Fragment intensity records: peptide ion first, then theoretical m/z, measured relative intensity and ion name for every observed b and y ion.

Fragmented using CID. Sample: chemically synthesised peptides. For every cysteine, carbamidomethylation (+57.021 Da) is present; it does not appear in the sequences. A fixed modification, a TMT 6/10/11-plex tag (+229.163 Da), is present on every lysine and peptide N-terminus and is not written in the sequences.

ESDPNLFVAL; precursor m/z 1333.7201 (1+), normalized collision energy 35
```
446.245		10 [b2]
561.272		390 [b3]
562.360		10 [y5]
772.367		60 [b5]
773.456		40 [y7]
885.452		130 [b6]
975.515		10 [y9]
1032.520		320 [b7]
1131.588		430 [b8]
1202.625		999 [b9]
```

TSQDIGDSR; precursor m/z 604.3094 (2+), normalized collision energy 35
```
262.151		769 [y2]
331.218		30 [b1]
418.250		20 [b2]
434.199		10 [y4]
439.204		30 [y8^2]
546.308		40 [b3]
547.283		559 [y5]
661.335		589 [b4]
662.310		130 [y6]
774.419		60 [b5]
790.369		10 [y7]
831.441		20 [b6]
877.401		30 [y8]
946.468		999 [b7]
1033.500		30 [b8]
```

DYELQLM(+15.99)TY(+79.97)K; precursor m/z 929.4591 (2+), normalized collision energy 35
```
345.197		330 [b1]
376.276		220 [y1]
508.260		150 [b2]
619.305		140 [y2]
637.303		709 [b3]
720.353		370 [y3]
750.387		509 [b4]
757.364		40 [y9^2]
867.388		390 [y4]
878.446		999 [b5]
980.473		370 [y5]
991.530		709 [b6]
1108.531		20 [y6]
1138.565		200 [b7]
1221.615		410 [y7]
1239.613		40 [b8]
1350.658		70 [y8]
1482.642		80 [b9]
1513.721		240 [y9]
```

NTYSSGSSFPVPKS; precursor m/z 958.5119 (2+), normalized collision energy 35
```
344.213		50 [b1]
445.261		60 [b2]
463.308		40 [y2]
560.361		999 [y3]
608.324		100 [b3]
611.337		10 [y10^2]
654.854		10 [y11^2]
659.429		30 [y4]
695.356		90 [b4]
736.385		30 [y12^2]
756.482		989 [y5]
782.388		120 [b5]
786.909		140 [y13^2]
839.410		90 [b6]
903.550		140 [y6]
905.991		639 [b13^2]
926.442		330 [b7]
990.582		60 [y7]
1013.474		200 [b8]
1077.614		40 [y8]
1134.636		100 [y9]
1160.542		350 [b9]
1221.668		90 [y10]
1257.595		80 [b10]
1308.700		110 [y11]
1356.663		649 [b11]
1453.716		10 [b12]
1471.763		60 [y12]
1572.811		30 [y13]
```